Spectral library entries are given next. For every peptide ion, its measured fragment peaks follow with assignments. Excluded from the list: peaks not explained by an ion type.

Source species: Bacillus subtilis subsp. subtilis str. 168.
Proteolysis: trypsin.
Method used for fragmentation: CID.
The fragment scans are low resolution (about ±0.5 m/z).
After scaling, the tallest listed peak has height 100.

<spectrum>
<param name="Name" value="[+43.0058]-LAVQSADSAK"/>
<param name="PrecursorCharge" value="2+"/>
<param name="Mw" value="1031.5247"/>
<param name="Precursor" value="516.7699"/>
<masses>228.06 299.23 327.17 403.29 420.28 491.31 507.91 542.32 578.29 706.40 805.56 876.50</masses>
<heights>24 14 39 11 14 14 100 9 46 77 28 26</heights>
<ion>"b2" "a3" "b3" "y8++ or y4-NH3" "y4" "y5" "prec-H2O++" "b5" "y6" "y7" "y8" "y9"</ion>
</spectrum>
ID confidence: 85%